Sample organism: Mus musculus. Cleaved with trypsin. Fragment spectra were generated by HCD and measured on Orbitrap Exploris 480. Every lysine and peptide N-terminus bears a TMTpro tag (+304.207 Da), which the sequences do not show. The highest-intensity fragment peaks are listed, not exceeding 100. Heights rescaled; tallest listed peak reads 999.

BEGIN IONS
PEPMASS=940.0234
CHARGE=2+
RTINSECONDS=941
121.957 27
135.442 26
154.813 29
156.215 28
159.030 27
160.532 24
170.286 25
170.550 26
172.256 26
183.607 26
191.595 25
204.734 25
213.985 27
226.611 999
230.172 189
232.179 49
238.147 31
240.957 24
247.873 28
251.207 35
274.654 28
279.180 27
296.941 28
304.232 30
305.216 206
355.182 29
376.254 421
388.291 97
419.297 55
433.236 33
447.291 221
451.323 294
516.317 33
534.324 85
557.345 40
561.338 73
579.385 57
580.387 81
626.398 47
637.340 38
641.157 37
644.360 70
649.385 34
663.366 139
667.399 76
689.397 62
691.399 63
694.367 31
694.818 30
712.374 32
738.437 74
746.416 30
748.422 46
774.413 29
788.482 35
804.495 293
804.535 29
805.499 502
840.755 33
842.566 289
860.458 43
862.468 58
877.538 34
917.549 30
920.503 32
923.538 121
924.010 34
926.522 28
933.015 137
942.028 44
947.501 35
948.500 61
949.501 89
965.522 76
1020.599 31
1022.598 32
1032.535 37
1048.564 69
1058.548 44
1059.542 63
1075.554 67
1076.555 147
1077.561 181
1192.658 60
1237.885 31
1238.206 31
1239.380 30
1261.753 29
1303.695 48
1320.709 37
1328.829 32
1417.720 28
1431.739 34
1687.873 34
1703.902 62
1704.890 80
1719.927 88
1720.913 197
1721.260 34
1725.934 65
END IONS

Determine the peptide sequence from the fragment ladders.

The neutral mass of the precursor (m/z 940.0234, 2+) is 1878.032 Da.

Take water plus a proton (19.018) as the start and read the y series from the C-terminus:
y1 451.323: +432.305 = K(+304.21)
y2 579.385: +128.062 = Q
y4 804.495: +225.110 = a gap that could be P + Q
Last y ion to whole peptide (MH+): 1074.54 = an unread stretch

Starting from a proton (1.007), the b series reads from the N-terminus:
b1 376.254: +375.247 = A with the terminal +304.21
b2 447.291: +71.037 = A
b3 561.338: +114.047 = N
b4 689.397: +128.059 = Q
b5 746.416: +57.019 = G
b6 860.458: +114.042 = N
b7 947.501: +87.043 = S
b8 1075.554: +128.053 = Q

The steps fix AANQGNSQ[225.110 Da]QK, where a mass stands for residues that they leave open.

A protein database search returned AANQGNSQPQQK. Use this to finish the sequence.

225.110: PQ, 225.111 by calculation
Whole peptide: calculated 1878.020 Da, measured 1878.032.

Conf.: 99%
Fragment ions: [(305.22, "tag ion"), (376.25, "b1"), (419.30, "a2"), (447.29, "b2"), (451.32, "y1"), (561.34, "b3"), (579.39, "y2"), (689.40, "b4"), (746.42, "b5"), (804.50, "y4"), (860.46, "b6"), (947.50, "b7"), (1075.55, "b8")]